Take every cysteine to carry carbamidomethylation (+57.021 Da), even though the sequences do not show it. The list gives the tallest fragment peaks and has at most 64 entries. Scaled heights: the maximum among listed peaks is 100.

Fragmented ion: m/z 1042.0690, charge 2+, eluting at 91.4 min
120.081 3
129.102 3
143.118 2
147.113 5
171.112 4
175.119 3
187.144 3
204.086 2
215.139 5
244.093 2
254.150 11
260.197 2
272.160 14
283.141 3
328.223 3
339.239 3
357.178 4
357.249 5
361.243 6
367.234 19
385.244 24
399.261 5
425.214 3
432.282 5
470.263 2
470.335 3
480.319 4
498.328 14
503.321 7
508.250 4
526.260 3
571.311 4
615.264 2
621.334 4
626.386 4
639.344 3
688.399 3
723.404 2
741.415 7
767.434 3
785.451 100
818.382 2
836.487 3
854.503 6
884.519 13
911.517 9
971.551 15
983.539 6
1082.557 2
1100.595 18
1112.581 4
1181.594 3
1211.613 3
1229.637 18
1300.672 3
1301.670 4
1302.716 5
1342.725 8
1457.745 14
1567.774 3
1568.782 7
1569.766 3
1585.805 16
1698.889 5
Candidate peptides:
1. AVTLIQDLEESVPGQAATIK	secure
Explained intensity: 86% | Cleavages seen: 17 of 19 | Precursor neutral mass: 2082.123 Da
Peak annotations: 785.451: y8 | 385.244: b4 | 367.234: b4-H2O | 1100.595: y11 | 1229.637: y12 | 1585.805: y15 | 971.551: y10 | 1457.745: y14 | 498.328: b5 | 272.160: b3 | 884.519: y9 | 254.150: b3-H2O | 1342.725: y13 | 1568.782: y15-NH3 | 741.415: b7 | 503.321: y5 | 361.243: y3 | 854.503: b8 | 983.539: b9 | 215.139: TL internal | 357.249: a4 | 432.282: y4 | 1698.889: y16 | 147.113: y1 | 626.386: b6 | 171.112: b2 | 1112.581: b10 | 480.319: b5-H2O | 357.178: IQD internal | 526.260: PGQAAT internal | 129.102: y1-H2O | 328.223: TLI internal | 470.335: a5 | 767.434: y8-H2O | 688.399: y7 | 836.487: b8-H2O | 283.141: PGQ internal | 425.214: PGQAA internal | 187.144: TL-CO internal | 1181.594: b11-H2O | 260.197: y2 | 723.404: b7-H2O | 244.093: QD internal | 143.118: a2 | 470.263: LIQD internal

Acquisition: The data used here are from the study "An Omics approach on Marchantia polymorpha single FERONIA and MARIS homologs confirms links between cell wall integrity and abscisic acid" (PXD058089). Organism(s): Marchantia polymorpha. Experimental condition: run type: fraction series; material: thallus with rhizoids; pooled conditions: Tak-1, Tak-2, Mpfer-1, Mpmri-1; extract: strong cation exchange fractionation; fraction: SCX fraction 7. Proteolysis: trypsin. The mass spectrometer used was Q Exactive Plus, with HCD as the fragmentation method.